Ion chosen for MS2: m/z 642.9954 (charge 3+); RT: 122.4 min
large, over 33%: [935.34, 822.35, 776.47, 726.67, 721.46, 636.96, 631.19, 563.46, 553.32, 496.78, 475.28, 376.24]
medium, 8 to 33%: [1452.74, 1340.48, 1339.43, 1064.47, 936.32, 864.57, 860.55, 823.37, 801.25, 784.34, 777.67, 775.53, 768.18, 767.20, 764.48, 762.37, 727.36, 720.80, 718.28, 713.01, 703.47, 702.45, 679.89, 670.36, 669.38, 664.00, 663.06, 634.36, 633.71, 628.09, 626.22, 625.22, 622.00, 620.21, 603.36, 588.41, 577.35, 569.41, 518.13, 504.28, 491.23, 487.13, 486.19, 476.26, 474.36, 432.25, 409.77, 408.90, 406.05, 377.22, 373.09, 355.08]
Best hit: FEEYGPVIEC(+57.02)DIVK(+229.16) (confidence 99%)
Molecular formula: C85[13C]4H136N17[15N]O27S
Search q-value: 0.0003
Precursor neutral mass: 1925.964 Da
Fragment assignments: 376.24 is y1 | 475.28 is y2 | 588.41 is y3 | 703.47 is y4 | 432.25 is y5 2+ | 496.78 is y6 2+ | 553.32 is y7 2+ | 679.89 is y10 2+ | 406.05 is b3 | 822.35 is b7 | 935.34 is b8 | 1064.47 is b9 | 1339.43 is b11 | 670.36 is b11 2+ | 1452.74 is b12 | 726.67 is b12 2+ | 776.47 is b13 2+ | 636.96 is precursor-H2O 3+ | 377.22 is y1 iso1 | 476.26 is y2 iso1 | 823.37 is b7 iso1 | 936.32 is b8 iso1 | 1340.48 is b11 iso1

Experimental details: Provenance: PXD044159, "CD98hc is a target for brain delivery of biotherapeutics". Organism: Homo sapiens. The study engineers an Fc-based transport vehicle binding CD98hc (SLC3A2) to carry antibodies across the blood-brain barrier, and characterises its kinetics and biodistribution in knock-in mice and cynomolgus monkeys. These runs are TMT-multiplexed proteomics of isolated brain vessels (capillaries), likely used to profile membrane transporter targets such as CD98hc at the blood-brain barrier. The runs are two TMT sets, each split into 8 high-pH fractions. Proteins were proteolysed with trypsin. Instrument and fragmentation method: Orbitrap Fusion, CID. Expect fragment mass errors of up to 0.5 m/z.